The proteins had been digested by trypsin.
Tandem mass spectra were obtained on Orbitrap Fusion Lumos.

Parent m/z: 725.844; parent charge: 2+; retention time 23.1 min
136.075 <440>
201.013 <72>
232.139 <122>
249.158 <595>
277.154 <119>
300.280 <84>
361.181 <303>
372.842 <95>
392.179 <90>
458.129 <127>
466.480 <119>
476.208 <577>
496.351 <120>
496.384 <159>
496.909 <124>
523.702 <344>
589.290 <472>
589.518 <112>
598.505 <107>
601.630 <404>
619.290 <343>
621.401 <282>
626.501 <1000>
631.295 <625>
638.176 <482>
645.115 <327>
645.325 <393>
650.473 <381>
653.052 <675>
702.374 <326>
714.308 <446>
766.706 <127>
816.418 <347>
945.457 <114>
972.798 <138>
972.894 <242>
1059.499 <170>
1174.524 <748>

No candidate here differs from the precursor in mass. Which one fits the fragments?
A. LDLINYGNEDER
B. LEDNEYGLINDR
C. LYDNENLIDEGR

Pick C, LYDNENLIDEGR.

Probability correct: 99%
Peak labels: 136.075 [imm. Y]; 232.139 [y2]; 249.158 [a2]; 277.154 [b2]; 361.181 [y3]; 392.179 [b3]; 476.208 [y4]; 589.290 [y5]; 702.374 [y6]; 816.418 [y7]; 945.457 [y8]; 1059.499 [y9]; 1174.524 [y10]